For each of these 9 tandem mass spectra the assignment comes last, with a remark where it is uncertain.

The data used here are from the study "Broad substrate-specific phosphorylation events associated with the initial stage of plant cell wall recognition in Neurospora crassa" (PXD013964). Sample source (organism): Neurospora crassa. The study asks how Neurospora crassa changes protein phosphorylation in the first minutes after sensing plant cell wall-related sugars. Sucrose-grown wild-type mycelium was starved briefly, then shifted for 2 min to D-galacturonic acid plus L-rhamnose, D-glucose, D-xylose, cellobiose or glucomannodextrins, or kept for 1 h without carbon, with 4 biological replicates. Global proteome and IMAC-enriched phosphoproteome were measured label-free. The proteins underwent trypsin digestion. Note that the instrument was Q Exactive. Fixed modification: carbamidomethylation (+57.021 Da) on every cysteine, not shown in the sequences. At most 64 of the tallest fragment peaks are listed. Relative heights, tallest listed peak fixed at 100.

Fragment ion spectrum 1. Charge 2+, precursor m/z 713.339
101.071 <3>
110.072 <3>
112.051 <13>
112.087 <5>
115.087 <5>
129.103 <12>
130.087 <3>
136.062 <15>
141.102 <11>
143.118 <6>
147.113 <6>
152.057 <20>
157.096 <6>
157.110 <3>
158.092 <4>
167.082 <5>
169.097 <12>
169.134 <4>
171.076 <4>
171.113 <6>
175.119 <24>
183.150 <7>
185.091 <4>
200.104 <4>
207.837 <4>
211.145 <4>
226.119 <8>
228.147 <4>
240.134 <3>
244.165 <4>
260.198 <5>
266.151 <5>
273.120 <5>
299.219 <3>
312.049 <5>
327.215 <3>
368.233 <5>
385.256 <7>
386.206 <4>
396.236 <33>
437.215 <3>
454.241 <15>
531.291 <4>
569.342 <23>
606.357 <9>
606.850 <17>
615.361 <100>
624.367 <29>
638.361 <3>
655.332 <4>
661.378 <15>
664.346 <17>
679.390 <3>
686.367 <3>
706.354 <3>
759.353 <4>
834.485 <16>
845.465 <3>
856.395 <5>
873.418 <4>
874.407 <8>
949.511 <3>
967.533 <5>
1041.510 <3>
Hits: {"RAVS(ph)PVS(ph)PSPLR": "high, 90%", "RAVS(ph)PVSPS(ph)PLR": "very low, 5%"}
Labelled peaks under the best match: 175.119: y1; 385.256: y3; 569.342: y5; 228.147: b2; 327.215: b3; 157.110: y1-H2O; 158.092: y1-NH3; 368.233: y3-NH3; 638.361: y6-H3PO4; 834.485: y8-H3PO4; 396.236: b4-H3PO4; 759.353: b7-H3PO4; 299.219: a3; 664.346: precursor-H3PO4^2; 112.087: imm(R-NH3)

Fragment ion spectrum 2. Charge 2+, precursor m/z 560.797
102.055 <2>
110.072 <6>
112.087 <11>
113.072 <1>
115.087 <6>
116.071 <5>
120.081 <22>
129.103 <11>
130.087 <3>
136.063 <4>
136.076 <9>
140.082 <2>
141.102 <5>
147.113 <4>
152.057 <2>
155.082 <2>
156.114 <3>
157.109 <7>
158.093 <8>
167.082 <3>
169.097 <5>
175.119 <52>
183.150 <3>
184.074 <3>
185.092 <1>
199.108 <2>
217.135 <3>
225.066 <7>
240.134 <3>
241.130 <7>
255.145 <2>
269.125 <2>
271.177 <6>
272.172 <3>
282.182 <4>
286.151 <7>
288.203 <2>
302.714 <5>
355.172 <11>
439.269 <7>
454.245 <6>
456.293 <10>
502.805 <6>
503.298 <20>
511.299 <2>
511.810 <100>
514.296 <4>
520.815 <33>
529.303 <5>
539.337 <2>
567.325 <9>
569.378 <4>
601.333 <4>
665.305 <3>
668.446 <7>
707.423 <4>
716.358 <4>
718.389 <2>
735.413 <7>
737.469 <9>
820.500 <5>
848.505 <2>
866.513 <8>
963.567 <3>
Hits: {"RES(ph)VLPALR": "very high, 99%"}
Labelled peaks: 175.119: y1; 288.203: y2; 456.293: y4; 569.378: y5; 668.446: y6; 286.151: b2; 665.305: b5; 157.109: y1-H2O; 158.093: y1-NH3; 271.177: y2-NH3; 439.269: y4-NH3; 737.469: y7-H3PO4; 866.513: y8-H3PO4; 269.125: b2-NH3; 355.172: b3-H3PO4; 454.245: b4-H3PO4; 567.325: b5-H3PO4; 735.413: b7-H3PO4; 848.505: b8-H3PO4; 511.810: precursor-H3PO4^2; 141.102: internal PA-CO; 169.097: internal PA; 282.182: internal LPA; 102.055: imm(E); 112.087: imm(R-NH3)

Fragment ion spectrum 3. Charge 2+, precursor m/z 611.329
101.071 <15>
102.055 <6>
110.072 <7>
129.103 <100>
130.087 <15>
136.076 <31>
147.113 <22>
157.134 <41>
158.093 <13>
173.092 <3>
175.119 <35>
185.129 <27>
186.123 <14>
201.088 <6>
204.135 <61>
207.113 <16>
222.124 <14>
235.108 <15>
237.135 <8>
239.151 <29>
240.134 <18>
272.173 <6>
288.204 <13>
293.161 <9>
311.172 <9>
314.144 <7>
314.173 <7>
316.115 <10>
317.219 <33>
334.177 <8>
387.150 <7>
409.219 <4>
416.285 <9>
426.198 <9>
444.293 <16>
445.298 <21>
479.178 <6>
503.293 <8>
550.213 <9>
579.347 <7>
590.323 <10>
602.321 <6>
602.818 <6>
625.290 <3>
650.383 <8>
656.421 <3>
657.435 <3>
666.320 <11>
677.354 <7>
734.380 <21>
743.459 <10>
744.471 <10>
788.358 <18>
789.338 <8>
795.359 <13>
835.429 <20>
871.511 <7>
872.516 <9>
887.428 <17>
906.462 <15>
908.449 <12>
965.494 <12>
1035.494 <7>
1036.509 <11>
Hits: {"QKADEAYVIGK": "very high, 99%"}
Labelled peaks: 147.113: y1; 204.135: y2; 317.219: y3; 416.285: y4; 579.347: y5; 650.383: y6; 965.494: y9; 129.103: y1-H2O; 130.087: y1-NH3; 186.123: y2-H2O; 239.151: b2-H2O; 240.134: b2-NH3; 311.172: b3-NH3; 426.198: b4-NH3; 625.290: b6-H2O; 788.358: b7-H2O; 789.338: b7-NH3; 887.428: b8-H2O; 101.071: a1; 602.321: precursor-H2O^2; 602.818: precursor-NH3^2; 316.115: internal ADE; 334.177: internal AYV; 387.150: internal ADEA; 479.178: internal DEAY; 102.055: imm(E); 136.076: imm(Y)

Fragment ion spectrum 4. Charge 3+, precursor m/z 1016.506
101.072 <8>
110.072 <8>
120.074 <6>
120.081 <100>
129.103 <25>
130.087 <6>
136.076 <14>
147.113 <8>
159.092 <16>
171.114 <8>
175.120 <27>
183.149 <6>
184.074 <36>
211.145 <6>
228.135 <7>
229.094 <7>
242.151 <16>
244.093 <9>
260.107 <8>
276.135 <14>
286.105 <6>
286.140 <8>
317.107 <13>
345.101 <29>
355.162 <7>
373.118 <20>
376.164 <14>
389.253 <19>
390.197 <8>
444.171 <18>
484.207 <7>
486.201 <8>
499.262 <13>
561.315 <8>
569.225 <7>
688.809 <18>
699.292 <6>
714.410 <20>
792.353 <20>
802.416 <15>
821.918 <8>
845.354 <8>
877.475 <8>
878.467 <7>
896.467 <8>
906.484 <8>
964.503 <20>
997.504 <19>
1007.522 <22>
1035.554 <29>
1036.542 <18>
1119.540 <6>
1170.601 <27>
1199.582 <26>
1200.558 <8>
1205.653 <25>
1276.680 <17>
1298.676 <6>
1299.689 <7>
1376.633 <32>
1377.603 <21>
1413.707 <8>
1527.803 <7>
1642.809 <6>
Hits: {"LPEVQETVTSDFLVLPCDLVCELGADK": "high, 90%"}
Labelled peaks: 147.113: y1; 390.197: y4; 792.353: y7; 1119.540: y10; 1376.633: y12; 688.809: y12^2; 211.145: b2; 896.467: b8; 997.504: b9; 1199.582: b11; 129.103: y1-H2O; 130.087: y1-NH3; 878.467: b8-H2O; 183.149: a2; 242.151: internal LGA; 244.093: internal GAD; 373.118: internal PCD; 486.201: internal LPCD; 101.072: imm(Q); 120.081: imm(F)

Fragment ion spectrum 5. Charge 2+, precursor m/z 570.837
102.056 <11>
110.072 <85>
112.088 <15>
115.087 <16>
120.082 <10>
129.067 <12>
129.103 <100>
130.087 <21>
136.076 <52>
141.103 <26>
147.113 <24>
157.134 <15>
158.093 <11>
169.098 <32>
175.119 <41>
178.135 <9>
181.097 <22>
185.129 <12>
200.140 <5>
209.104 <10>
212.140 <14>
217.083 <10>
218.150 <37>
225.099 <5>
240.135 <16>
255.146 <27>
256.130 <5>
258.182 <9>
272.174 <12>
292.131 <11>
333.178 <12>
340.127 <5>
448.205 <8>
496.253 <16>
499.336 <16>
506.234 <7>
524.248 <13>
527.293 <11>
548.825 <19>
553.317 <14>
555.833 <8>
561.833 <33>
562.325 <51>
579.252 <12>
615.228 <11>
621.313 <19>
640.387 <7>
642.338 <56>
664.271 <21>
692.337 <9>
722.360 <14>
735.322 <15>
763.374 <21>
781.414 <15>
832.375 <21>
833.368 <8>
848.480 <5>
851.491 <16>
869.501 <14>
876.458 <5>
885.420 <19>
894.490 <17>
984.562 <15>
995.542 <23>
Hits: {"KTIRPWSPR": "high, 90%"}
Labelled peaks: 175.119: y1; 272.174: y2; 642.338: y5; 499.336: b4; 869.501: b7; 158.093: y1-NH3; 255.146: y2-NH3; 781.414: y6-NH3; 894.490: y7-NH3; 995.542: y8-NH3; 212.140: b2-H2O; 851.491: b7-H2O; 561.833: precursor-H2O^2; 562.325: precursor-NH3^2; 112.088: imm(R-NH3)

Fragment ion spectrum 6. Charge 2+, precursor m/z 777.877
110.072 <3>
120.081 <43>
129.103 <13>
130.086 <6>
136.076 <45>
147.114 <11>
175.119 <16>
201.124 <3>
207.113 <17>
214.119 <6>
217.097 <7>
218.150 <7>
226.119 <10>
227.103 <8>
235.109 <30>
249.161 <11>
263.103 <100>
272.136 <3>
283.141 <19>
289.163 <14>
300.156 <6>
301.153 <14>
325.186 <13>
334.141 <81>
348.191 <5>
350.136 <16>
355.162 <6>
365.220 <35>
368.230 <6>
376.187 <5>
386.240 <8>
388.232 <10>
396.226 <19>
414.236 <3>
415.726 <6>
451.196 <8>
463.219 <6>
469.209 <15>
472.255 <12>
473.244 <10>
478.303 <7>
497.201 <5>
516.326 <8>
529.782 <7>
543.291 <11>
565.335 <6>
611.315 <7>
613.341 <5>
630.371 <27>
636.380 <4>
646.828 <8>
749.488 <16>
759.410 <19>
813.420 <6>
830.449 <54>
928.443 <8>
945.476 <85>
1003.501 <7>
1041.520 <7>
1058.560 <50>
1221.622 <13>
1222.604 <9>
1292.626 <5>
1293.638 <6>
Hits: {"FDAYLDAENKVNR": "very high, 99%"}
Labelled peaks: 175.119: y1; 289.163: y2; 388.232: y3; 516.326: y4; 630.371: y5; 759.410: y6; 830.449: y7; 415.726: y7^2; 945.476: y8; 473.244: y8^2; 1058.560: y9; 529.782: y9^2; 1221.622: y10; 611.315: y10^2; 646.828: y11^2; 263.103: b2; 334.141: b3; 497.201: b4; 272.136: y2-NH3; 613.341: y5-NH3; 813.420: y7-NH3; 928.443: y8-NH3; 1041.520: y9-NH3; 235.109: a2; 469.209: a4; 214.119: internal VN; 300.156: internal LDA; 348.191: internal AYL; 350.136: internal DAY; 463.219: internal DAYL; 120.081: imm(F); 136.076: imm(Y)

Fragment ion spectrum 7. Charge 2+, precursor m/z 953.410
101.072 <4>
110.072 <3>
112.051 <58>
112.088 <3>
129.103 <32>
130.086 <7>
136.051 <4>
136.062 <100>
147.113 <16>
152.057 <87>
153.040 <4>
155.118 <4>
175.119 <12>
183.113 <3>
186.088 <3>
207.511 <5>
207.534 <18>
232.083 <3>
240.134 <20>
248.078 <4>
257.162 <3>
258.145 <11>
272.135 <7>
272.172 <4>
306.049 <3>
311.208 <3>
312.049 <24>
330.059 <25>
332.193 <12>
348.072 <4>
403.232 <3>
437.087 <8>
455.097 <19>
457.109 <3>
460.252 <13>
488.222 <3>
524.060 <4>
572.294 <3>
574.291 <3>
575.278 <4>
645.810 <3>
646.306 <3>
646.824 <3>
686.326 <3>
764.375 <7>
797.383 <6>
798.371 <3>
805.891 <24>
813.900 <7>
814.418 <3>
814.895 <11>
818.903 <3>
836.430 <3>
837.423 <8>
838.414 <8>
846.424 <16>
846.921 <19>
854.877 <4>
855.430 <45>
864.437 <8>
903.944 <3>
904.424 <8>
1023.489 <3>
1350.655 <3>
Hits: {"T(ph)VGVNDS(ph)RTELNGAGQK": "low, 60%", "T(ph)VGVNDSRT(ph)ELNGAGQK": "very low, 35%"}
Labelled peaks under the best match: 147.113: y1; 332.193: y3; 403.232: y4; 460.252: y5; 574.291: y6; 129.103: y1-H2O; 130.086: y1-NH3; 257.162: y2-H2O; 258.145: y2-NH3; 764.375: y15-H3PO4^2; 183.113: b2-H3PO4; 240.134: b3-H3PO4; 904.424: precursor-H3PO4^2; 101.072: imm(Q); 112.088: imm(R-NH3)

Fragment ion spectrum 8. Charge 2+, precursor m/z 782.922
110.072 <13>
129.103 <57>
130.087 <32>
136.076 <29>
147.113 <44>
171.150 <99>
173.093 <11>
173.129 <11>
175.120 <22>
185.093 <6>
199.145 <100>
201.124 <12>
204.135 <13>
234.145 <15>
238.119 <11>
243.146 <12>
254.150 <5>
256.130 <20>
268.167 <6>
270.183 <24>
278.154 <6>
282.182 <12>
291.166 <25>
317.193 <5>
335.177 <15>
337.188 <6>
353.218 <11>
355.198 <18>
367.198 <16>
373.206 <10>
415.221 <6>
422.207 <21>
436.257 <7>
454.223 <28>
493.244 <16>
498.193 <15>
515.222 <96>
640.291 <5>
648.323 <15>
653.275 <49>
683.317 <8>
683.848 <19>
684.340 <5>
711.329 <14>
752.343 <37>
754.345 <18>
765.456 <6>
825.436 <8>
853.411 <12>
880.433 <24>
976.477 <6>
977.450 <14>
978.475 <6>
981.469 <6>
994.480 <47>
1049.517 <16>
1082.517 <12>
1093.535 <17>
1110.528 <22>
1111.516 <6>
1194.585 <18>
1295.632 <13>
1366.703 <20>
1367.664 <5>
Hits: {"VVATTVNKVCASGMK": "high, 90%"}
Labelled peaks: 147.113: y1; 278.154: y2; 335.177: y3; 422.207: y4; 493.244: y5; 653.275: y6; 752.343: y7; 880.433: y8; 994.480: y9; 1093.535: y10; 1194.585: y11; 1295.632: y12; 648.323: y12^2; 1366.703: y13; 683.848: y13^2; 199.145: b2; 270.183: b3; 129.103: y1-H2O; 130.087: y1-NH3; 976.477: y9-H2O; 977.450: y9-NH3; 353.218: b4-H2O; 171.150: a2; 173.093: internal AT; 173.129: internal TV-CO; 201.124: internal TV; 243.146: internal NK; 373.206: internal VATT

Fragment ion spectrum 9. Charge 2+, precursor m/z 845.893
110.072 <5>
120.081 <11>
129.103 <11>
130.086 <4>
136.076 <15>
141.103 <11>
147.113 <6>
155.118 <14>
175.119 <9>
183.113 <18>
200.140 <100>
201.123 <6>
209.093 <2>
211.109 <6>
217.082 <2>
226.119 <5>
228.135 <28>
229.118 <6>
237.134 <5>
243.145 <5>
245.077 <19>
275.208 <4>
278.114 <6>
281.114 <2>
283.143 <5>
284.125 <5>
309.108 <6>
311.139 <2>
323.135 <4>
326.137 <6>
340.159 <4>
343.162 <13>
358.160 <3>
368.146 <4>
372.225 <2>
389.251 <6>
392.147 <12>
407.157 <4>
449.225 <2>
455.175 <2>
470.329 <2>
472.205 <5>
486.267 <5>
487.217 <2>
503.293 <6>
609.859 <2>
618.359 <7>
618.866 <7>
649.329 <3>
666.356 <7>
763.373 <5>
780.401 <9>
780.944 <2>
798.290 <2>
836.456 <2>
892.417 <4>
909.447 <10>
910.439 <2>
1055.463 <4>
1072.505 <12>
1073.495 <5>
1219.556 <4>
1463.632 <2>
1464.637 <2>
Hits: {"NIDEFYENYNNKK": "very high, 99%"}
Labelled peaks: 147.113: y1; 275.208: y2; 389.251: y3; 503.293: y4; 666.356: y5; 780.401: y6; 909.447: y7; 1072.505: y8; 1463.632: y11; 228.135: b2; 343.162: b3; 472.205: b4; 129.103: y1-H2O; 130.086: y1-NH3; 372.225: y3-NH3; 486.267: y4-NH3; 649.329: y5-NH3; 763.373: y6-NH3; 892.417: y7-NH3; 211.109: b2-NH3; 326.137: b3-NH3; 455.175: b4-NH3; 200.140: a2; 201.123: internal ID-CO; 217.082: internal DE-CO; 229.118: internal ID; 243.145: internal NK; 245.077: internal DE; 278.114: internal NY; 283.143: internal FY-CO; 311.139: internal FY; 358.160: internal IDE; 392.147: internal DEF; 407.157: internal YEN; 120.081: imm(F); 136.076: imm(Y); 1464.637: y11+i